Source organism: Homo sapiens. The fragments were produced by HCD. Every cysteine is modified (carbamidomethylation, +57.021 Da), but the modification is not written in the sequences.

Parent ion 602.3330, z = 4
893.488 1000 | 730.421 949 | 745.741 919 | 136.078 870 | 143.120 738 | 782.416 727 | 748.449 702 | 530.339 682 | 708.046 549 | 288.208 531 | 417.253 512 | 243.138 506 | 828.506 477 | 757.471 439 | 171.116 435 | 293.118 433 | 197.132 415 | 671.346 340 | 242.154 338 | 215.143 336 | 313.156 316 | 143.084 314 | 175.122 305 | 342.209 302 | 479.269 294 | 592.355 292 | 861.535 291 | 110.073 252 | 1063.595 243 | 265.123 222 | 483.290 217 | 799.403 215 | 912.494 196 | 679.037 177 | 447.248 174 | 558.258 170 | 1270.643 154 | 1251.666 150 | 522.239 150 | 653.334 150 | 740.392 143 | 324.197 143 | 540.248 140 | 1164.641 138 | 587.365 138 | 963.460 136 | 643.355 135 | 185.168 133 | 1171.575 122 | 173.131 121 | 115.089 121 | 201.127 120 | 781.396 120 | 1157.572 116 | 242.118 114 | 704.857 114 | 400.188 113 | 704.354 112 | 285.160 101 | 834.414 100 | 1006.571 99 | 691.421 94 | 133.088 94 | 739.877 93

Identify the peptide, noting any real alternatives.
#1 KGLFRAAVPSGASTGIYEALELR: 0.99

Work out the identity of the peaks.
175.122 y1, 288.208 y2, 417.253 y3, 530.339 y4, 730.421 y6, 893.488 y7, 447.248 y7 2+, 1006.571 y8, 1063.595 y9, 1164.641 y10, 782.416 y15 2+, 242.118 int(PSG), 242.154 int(AAV), 313.156 int(PSGA), 400.188 int(PSGAS), 136.078 imm. Y

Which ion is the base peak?
m/z 893.488 is labelled y7, which refers to the last 7 residues (YEALELR), charge 1+.

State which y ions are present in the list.
y1, y2, y3, y4, y6, y7, y8, y9, y10 and y15.

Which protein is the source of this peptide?
Gamma-enolase (ENO2, P09104), residues 28 to 50; the same sequence is also encoded elsewhere (other genes: 1).